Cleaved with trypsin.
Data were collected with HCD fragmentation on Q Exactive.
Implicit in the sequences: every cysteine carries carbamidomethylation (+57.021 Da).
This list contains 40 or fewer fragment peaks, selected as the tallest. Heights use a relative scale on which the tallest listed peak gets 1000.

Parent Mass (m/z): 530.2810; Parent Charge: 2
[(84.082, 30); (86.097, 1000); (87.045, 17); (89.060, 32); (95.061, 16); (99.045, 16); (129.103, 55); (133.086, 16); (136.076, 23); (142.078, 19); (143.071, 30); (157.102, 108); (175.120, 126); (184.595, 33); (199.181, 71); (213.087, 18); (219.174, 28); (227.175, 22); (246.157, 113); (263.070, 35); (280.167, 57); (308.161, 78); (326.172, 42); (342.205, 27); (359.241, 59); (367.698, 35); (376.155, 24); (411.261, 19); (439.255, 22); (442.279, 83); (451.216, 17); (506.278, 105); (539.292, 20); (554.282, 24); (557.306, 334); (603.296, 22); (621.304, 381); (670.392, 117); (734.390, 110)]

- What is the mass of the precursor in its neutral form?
  The expression (m/z − 1.00728) × 2 evaluates to 1058.547 Da.

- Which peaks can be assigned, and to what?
  y1 +R at 175.120, y2 +A at 246.157, y3 +I at 359.241, y4 +M(ox) at 506.278, y5 +D at 621.304, y6 +L at 734.390, y6++ at 367.698, b2 +(pyro)-QT at 213.087, b3 +L at 326.172, b4 +L at 439.255, b5 +D at 554.282, y4-CH4SO at 442.279, y5-CH4SO at 557.306, y5-H2O at 603.296, y6-CH4SO at 670.392, b3-H2O at 308.161, a4 at 411.261, internal LL-CO at 199.181, internal LL at 227.175, internal DM(ox) at 263.070, internal LLD at 342.205, internal LDM(ox) at 376.155, immonium L/I at 86.097

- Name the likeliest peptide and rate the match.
  (pyro)-QTLLDM(ox)IAR
Reliability: almost certain, 99%

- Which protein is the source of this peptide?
  Cullin-3 (CUL3, Q13618, Homo sapiens), residues 163 to 171 (not unique: other genes encoding it, 2).

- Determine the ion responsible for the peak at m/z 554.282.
  m/z 554.282 is labelled b5, which refers to the first 5 residues (QTLLD), charge 1+.

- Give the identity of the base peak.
  At m/z 86.097: immonium L/I, corresponding to the immonium ion of leucine or isoleucine.

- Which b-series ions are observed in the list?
  b2, b3, b4 and b5.